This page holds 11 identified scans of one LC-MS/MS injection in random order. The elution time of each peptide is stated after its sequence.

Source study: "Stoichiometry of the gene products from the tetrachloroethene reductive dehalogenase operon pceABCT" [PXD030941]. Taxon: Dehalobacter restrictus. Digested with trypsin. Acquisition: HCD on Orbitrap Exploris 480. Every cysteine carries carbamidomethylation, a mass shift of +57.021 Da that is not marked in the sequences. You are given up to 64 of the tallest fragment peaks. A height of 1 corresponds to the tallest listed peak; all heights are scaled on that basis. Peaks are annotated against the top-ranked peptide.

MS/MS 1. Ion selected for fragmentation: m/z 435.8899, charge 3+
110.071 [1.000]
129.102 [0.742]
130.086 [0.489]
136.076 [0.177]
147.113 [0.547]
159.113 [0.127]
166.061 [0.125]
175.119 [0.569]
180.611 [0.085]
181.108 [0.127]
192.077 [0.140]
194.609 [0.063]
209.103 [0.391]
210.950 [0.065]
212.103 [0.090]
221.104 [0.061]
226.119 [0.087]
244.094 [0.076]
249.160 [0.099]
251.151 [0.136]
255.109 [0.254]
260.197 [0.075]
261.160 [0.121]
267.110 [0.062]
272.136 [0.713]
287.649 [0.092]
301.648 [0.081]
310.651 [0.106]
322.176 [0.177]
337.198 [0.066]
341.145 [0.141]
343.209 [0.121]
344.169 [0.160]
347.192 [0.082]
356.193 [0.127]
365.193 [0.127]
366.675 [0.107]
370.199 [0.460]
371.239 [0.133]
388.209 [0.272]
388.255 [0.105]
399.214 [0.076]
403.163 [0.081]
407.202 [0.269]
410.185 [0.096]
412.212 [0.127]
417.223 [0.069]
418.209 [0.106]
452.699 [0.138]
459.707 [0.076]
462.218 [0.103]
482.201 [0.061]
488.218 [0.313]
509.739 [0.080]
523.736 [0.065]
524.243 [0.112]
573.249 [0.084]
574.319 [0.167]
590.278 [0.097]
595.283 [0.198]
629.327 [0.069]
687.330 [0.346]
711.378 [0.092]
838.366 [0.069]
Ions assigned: 147.113 y1 +K, 260.197 y2 +L, 388.255 y4 +GA, 574.319 y6 +AD, 711.378 y7 +H, 356.193 y7++, 412.212 y12+++, 209.103 b2 +AH, 482.201 b5 +ESG, 595.283 b6 +I, 366.675 b7++ +H, 459.707 b9++ +AD, 488.218 b10++ +G, 523.736 b11++ +A, 129.102 y1-H2O, 130.086 y1-NH3, 181.108 a2, 244.094 ADG internal, 110.071 Imm-H
Peptide call: AHESGIHADGALK
How sure: confident, 99%
Elution time: 34.7 minutes

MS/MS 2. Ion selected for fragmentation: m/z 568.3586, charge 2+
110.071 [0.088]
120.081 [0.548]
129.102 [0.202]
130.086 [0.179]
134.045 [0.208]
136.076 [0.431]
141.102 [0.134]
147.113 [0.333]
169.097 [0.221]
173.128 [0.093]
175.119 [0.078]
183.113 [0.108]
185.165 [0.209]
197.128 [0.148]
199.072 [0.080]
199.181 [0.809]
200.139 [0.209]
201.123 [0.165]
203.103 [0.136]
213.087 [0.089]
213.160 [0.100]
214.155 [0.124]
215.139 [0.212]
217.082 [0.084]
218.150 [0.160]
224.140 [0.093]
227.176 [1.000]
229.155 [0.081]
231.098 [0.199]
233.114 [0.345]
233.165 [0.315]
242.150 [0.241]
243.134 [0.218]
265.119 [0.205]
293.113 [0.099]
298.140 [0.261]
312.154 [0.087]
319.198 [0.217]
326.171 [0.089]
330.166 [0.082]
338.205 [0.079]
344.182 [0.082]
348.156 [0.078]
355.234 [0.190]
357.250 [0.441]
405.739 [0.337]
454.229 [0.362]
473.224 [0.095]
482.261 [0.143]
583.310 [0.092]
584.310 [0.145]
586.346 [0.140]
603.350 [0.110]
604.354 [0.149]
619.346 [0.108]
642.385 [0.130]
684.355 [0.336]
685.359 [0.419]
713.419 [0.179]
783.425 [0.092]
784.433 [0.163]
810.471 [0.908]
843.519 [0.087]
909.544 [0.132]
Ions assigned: 147.113 y1 +K, 357.250 y3 +PL, 642.385 y6 +GLD, 713.419 y7 +A, 810.471 y8 +P, 405.739 y8++, 909.544 y9 +V, 227.176 b2 +LL, 129.102 y1-H2O, 130.086 y1-NH3, 199.181 a2, 242.150 AGL internal, 326.171 LDP internal, 454.229 PAGLD internal
Peptide call: LLVPAGLDPLK
How sure: confident, 99%
Elution time: 67.9 minutes

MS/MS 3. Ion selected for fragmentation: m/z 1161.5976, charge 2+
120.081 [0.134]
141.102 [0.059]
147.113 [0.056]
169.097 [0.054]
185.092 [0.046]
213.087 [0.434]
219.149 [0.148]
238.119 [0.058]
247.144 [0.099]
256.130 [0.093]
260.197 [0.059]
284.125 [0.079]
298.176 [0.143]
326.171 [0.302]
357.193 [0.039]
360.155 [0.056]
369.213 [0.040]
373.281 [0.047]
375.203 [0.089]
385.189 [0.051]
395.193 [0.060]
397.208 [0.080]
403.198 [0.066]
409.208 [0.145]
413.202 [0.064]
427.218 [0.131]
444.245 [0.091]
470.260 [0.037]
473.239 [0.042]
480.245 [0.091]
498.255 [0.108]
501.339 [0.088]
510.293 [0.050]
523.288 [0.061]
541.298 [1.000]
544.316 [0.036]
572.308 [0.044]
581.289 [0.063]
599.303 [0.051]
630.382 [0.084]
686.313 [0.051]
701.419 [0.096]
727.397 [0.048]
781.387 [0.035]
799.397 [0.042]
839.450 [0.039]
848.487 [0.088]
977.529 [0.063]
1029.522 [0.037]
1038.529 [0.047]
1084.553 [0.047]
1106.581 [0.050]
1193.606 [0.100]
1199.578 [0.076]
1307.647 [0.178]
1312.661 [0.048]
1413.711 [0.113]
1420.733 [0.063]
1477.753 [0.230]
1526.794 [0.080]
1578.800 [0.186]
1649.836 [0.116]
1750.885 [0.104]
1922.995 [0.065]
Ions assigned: 147.113 y1 +K, 260.197 y2 +L, 373.281 y3 +L, 501.339 y4 +Q, 630.382 y5 +E, 701.419 y6 +A, 848.487 y7 +F, 977.529 y8 +E, 1106.581 y9 +E, 1193.606 y10 +S, 1307.647 y11 +N, 1420.733 y12 +L, 1477.753 y13 +G, 1578.800 y14 +T, 1649.836 y15 +A, 1750.885 y16 +T, 1038.529 y19++ +PDI, 247.144 b2 +VF, 572.308 b5 +PDI, 781.387 y14-NH3++, 1029.522 y19-H2O++, 219.149 a2, 544.316 a5, 326.171 PDI internal, 360.155 FPD internal, 427.218 PDIT internal, 473.239 FPDI internal, 498.255 PDITA internal, 599.303 PDITAT internal, 120.081 Imm-F
Peptide call: VFPDITATGLNSEEFAEQLLK
How sure: confident, 99%
Elution time: 74.9 minutes

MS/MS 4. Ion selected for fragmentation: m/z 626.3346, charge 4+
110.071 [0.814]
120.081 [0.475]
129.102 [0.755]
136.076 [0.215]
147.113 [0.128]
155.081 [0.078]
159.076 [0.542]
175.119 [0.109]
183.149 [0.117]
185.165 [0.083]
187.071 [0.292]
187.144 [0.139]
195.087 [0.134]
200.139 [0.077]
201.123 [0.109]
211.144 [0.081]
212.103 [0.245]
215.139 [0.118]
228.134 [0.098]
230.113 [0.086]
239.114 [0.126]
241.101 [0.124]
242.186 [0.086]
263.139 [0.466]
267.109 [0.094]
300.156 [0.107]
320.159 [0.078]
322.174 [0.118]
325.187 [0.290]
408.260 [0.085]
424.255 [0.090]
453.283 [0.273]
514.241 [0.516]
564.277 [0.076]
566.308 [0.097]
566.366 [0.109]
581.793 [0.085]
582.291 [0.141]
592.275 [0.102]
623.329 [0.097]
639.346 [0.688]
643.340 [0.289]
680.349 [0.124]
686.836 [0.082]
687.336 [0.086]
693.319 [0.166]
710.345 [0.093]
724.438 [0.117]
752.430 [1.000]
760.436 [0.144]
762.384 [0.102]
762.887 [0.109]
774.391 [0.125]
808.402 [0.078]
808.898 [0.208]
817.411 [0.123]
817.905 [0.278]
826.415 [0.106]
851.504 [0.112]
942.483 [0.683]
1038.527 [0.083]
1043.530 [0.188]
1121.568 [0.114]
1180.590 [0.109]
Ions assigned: 263.139 y2 +PF, 320.159 y3 +G, 514.241 y5 +HG, 774.391 y7 +FI, 942.483 y9 +PA, 1043.530 y10 +T, 1180.590 y11 +H, 762.384 y14++ +TLE, 826.415 y15++ +Q, 187.071 b2 +DA, 300.156 b3 +L, 639.346 b6 +KPN, 752.430 b7 +L, 851.504 b8 +V, 581.793 y11-H2O++, 817.411 y15-H2O++, 817.905 y15-NH3++, 159.076 a2, 724.438 a7, 155.081 GP internal, 187.144 TL-CO internal, 195.087 HG internal, 200.139 NL-CO internal, 212.103 PN internal, 215.139 TL internal, 228.134 NL internal, 230.113 QT internal, 239.114 HT internal, 242.186 LK internal, 267.109 EH internal, 325.187 PNL internal, 424.255 PNLV internal, 453.283 LKPN internal, 566.308 PAFIH internal, 623.329 PAFIHG internal, 110.071 Imm-H, 120.081 Imm-F, 762.887 y14++ M+1
Peptide call: DALKPNLVQTLEHTPAFIHGGPF
How sure: confident, 99%
Elution time: 71.6 minutes

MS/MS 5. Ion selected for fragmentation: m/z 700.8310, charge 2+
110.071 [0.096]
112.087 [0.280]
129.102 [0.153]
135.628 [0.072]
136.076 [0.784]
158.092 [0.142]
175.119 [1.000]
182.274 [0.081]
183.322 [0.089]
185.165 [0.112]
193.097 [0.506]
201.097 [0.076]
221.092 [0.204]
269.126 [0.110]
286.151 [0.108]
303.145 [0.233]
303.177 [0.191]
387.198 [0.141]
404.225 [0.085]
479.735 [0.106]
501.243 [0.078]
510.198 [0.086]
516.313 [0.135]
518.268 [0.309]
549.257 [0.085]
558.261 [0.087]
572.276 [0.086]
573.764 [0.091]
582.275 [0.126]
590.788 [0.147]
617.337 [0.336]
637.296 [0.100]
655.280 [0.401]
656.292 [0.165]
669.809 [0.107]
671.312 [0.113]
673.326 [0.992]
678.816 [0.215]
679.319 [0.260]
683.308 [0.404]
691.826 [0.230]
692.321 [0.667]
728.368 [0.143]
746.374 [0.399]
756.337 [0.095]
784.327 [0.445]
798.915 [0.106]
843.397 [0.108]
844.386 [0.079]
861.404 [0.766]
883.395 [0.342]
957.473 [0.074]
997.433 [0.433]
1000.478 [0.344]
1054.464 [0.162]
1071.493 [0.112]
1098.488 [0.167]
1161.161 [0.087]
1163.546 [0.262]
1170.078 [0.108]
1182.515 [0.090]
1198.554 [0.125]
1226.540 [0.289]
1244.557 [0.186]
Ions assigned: 175.119 y1 +R, 303.177 y2 +Q, 404.225 y3 +T, 518.268 y4 +N, 617.337 y5 +V, 746.374 y6 +E, 861.404 y7 +D, 590.788 y9++ +YR, 221.092 b2 +GY, 655.280 b5 +YRD, 784.327 b6 +E, 883.395 b7 +V, 997.433 b8 +N, 1098.488 b9 +T, 1226.540 b10 +Q, 158.092 y1-NH3, 286.151 y2-NH3, 387.198 y3-NH3, 501.243 y4-NH3, 728.368 y6-H2O, 843.397 y7-H2O, 844.386 y7-NH3, 1000.478 y8-NH3, 1163.546 y9-NH3, 582.275 y9-NH3++, 193.097 a2, 1198.554 a10, 691.826 precursor-H2O++, 692.321 precursor-NH3++, 112.087 Imm-R-NH3, 136.076 Imm-Y
Peptide call: GYYRDEVNTQR
How sure: confident, 99%
Elution time: 37.1 minutes

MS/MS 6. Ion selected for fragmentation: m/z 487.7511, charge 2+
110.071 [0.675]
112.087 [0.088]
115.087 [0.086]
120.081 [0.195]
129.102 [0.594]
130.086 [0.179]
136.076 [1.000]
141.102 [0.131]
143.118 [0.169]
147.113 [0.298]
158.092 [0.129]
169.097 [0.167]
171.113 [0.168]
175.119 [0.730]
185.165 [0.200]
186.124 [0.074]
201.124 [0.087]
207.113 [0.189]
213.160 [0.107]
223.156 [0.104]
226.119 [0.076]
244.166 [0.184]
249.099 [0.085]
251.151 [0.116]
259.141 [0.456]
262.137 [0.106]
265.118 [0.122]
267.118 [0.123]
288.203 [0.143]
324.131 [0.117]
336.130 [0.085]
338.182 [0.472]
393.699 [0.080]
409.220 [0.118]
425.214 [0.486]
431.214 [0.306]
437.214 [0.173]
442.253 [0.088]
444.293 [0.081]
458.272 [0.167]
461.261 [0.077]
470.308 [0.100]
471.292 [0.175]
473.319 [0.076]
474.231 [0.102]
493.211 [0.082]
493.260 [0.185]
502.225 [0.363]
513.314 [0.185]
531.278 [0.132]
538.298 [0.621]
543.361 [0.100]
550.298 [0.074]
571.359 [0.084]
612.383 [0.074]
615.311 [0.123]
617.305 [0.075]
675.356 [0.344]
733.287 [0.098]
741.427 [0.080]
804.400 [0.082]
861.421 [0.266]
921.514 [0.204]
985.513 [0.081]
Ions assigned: 175.119 y1 +R, 425.214 y3 +YS, 538.298 y4 +I, 675.356 y5 +H, 338.182 y5++, 804.400 y6 +E, 861.421 y7 +G, 431.214 y7++, 171.113 b2 +LG, 437.214 b4 +EH, 550.298 b5 +I, 158.092 y1-NH3, 393.699 y6-H2O++, 143.118 a2, 409.220 a4, 223.156 HI-CO internal, 251.151 HI internal, 324.131 GEH internal, 110.071 Imm-H, 112.087 Imm-R-NH3, 136.076 Imm-Y
Peptide call: LGEHIYSR
How sure: probable, 90%
Elution time: 45.9 minutes

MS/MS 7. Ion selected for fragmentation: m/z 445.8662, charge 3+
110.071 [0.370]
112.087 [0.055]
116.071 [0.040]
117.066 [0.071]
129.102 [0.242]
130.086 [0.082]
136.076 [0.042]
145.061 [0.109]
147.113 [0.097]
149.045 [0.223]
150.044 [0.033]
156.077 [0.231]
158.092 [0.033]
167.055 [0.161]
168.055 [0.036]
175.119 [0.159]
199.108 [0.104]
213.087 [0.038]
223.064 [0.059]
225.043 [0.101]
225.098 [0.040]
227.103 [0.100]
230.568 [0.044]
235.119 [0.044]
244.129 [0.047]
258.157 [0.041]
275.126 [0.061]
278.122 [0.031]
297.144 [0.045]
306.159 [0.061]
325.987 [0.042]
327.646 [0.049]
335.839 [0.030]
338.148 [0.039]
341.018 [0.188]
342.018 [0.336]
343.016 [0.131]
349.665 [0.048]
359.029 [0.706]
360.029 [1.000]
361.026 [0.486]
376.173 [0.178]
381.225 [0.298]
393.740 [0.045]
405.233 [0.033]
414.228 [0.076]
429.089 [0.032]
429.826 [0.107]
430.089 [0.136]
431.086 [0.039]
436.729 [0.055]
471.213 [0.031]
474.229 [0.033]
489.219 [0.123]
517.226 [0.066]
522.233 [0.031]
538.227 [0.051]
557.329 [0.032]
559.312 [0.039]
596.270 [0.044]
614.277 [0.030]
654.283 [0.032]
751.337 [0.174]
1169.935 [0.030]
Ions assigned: 156.077 y1 +H, 517.226 y4 +SHH, 654.283 y5 +H, 327.646 y5++, 751.337 y6 +P, 376.173 y6++, 489.219 y8++ +PE, 596.270 y10++ +VD, 145.061 b2 +SG, 244.129 b3 +V, 522.233 b10++, 275.126 y2-H2O, 117.066 a2, 110.071 Imm-H
Peptide call: SGVDPEPHSHHH
How sure: confident, 99%
Elution time: 26.7 minutes

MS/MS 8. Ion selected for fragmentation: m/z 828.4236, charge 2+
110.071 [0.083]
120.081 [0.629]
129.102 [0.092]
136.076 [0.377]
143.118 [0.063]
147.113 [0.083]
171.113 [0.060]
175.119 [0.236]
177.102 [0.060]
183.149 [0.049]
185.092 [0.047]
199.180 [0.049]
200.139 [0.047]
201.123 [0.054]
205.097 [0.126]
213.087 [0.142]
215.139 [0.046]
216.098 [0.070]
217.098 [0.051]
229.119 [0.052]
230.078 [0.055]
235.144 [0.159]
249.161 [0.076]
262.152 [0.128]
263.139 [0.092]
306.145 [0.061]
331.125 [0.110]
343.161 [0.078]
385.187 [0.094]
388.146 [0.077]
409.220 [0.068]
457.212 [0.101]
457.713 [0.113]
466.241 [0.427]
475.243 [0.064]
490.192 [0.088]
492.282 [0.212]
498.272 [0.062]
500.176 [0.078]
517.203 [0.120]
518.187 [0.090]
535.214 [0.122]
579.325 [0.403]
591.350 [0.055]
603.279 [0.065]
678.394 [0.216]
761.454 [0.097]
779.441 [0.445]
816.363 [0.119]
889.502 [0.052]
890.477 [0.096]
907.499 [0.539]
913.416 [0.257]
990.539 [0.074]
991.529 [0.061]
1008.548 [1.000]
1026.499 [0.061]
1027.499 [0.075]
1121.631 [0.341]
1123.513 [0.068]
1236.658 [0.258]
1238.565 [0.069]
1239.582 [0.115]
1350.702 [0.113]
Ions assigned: 175.119 y1 +R, 262.152 y2 +S, 409.220 y3 +F, 466.241 y4 +G, 579.325 y5 +L, 678.394 y6 +V, 779.441 y7 +T, 907.499 y8 +Q, 1008.548 y9 +T, 1121.631 y10 +L, 1236.658 y11 +D, 1350.702 y12 +N, 205.097 b2 +FG, 306.145 b3 +T, 535.214 b5 +ND, 890.477 y8-NH3, 990.539 y9-H2O, 991.529 y9-NH3, 517.203 b5-H2O, 518.187 b5-NH3, 177.102 a2, 143.118 LG-CO internal, 171.113 LG internal, 201.123 TV internal, 215.139 LT internal, 216.098 TN internal, 229.119 DL internal, 230.078 ND internal, 331.125 TND internal, 343.161 NDL internal, 388.146 GTND internal, 120.081 Imm-F
Peptide call: FGTNDLTQTVLGFSR
How sure: confident, 99%
Elution time: 69.6 minutes

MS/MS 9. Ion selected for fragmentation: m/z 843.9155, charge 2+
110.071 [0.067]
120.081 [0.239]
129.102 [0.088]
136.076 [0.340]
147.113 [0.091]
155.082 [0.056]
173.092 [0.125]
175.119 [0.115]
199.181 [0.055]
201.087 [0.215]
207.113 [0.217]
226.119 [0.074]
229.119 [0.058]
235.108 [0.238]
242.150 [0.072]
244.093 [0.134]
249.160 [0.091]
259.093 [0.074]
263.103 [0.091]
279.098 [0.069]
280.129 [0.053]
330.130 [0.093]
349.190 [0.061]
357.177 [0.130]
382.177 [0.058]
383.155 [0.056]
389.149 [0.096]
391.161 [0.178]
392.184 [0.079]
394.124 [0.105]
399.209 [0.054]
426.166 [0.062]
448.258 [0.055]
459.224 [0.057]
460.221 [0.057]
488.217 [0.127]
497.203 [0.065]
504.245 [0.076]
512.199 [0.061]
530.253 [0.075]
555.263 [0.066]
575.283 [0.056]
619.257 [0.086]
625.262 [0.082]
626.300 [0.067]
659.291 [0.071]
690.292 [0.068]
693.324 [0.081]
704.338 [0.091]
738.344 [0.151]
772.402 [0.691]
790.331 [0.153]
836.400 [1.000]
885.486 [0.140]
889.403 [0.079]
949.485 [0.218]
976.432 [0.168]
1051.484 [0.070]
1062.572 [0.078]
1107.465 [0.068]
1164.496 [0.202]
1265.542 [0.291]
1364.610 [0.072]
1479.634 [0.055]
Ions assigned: 147.113 y1 +K, 349.190 y3 +MA, 448.258 y4 +V, 836.400 y8, 949.485 y9 +I, 1062.572 y10 +L, 235.108 b2 +AY, 382.177 b3 +F, 497.203 b4 +D, 625.262 b5 +Q, 738.344 b6 +L, 129.102 y1-H2O, 772.402 y8-CH4SO, 885.486 y9-CH4SO, 207.113 a2, 357.177 DQL internal, 389.149 PSGM(+15.99) internal, 391.161 FDQ internal, 426.166 YFD internal, 488.217 PSGM(+15.99)V internal, 504.245 FDQL internal, 619.257 PSGM(+15.99)VM internal, 120.081 Imm-F, 136.076 Imm-Y
Peptide call: AYFDQLIPSGM(+15.99)VMAK
How sure: confident, 98%
Elution time: 67.4 minutes

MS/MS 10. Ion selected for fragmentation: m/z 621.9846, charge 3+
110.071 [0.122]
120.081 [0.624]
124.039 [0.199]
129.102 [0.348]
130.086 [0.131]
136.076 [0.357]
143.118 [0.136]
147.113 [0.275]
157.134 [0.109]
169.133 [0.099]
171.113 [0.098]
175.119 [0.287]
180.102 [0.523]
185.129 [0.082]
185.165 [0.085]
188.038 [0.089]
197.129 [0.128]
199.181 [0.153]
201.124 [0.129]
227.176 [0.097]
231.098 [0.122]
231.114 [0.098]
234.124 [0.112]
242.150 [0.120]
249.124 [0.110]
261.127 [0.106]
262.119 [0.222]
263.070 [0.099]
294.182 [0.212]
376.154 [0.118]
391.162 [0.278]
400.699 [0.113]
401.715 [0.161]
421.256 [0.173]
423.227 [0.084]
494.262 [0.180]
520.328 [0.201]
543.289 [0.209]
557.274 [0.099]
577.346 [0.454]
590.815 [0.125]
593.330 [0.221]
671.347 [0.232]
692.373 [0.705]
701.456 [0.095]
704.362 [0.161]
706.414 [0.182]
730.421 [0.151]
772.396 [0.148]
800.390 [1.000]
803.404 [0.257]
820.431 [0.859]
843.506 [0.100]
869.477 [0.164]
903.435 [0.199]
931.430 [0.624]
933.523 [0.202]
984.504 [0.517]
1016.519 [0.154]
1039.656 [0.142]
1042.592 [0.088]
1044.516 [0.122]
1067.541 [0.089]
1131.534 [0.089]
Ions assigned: 175.119 y1 +R, 421.256 y3 +FV, 520.328 y4 +V, 577.346 y5 +G, 692.373 y6 +N(+0.98), 820.431 y7 +Q, 933.523 y8 +I, 543.289 b5, 671.347 b6 +Q, 800.390 b7 +E, 400.699 b7++, 931.430 b8 +M, 1044.516 b9 +I, 803.404 y7-NH3, 772.396 a7, 903.435 a8, 1016.519 a9, 201.124 SL internal, 242.150 LQ internal, 120.081 Imm-F
Peptide call: ARDSLQEMIQN(+0.98)GVFVR
How sure: confident, 99%
Elution time: 61.8 minutes

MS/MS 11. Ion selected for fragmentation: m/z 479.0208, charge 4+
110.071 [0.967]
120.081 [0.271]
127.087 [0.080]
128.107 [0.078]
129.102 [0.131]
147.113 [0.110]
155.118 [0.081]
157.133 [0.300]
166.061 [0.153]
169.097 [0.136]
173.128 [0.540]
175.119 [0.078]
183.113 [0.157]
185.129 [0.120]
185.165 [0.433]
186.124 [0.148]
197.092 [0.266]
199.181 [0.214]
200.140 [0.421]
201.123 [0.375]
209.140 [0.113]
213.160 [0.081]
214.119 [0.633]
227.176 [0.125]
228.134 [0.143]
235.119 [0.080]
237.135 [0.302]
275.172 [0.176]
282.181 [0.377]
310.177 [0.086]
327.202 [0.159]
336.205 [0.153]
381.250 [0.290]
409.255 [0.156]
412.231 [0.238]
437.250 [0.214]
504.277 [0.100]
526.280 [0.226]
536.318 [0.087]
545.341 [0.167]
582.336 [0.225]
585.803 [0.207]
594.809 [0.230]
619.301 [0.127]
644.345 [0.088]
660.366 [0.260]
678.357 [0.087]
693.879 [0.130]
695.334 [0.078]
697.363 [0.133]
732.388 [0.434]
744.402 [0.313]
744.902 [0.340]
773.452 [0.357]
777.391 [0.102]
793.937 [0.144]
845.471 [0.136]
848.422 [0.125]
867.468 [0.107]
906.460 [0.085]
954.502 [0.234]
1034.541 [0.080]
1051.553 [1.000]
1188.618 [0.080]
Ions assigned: 147.113 y1 +K, 275.172 y3 +AG, 412.231 y4 +H, 582.336 y6 +GL, 697.363 y7 +N(+0.98), 867.468 y9 +GL, 954.502 y10 +S, 1051.553 y11 +P, 526.280 y11++, 1188.618 y12 +H, 594.809 y12++, 644.345 y13++ +V, 693.879 y14++ +V, 744.402 y15++ +T, 793.937 y16++ +V, 214.119 b2 +VN, 327.202 b3 +L, 129.102 y1-H2O, 585.803 y12-H2O++, 197.092 b2-NH3, 310.177 b3-NH3, 186.124 a2, 173.128 VT-CO internal, 183.113 VT-H2O internal, 185.165 LV-CO internal, 200.140 NL-CO internal, 201.123 VT internal, 209.140 VH-CO internal, 213.160 LV internal, 228.134 NL internal, 235.119 HP internal, 237.135 VH internal, 336.205 VVH internal, 437.250 TVVH internal, 110.071 Imm-H, 744.902 y15++ M+1
Peptide call: VNLVTVVHPSGLN(+0.98)GLHAGK
How sure: confident, 99%
Elution time: 57.6 minutes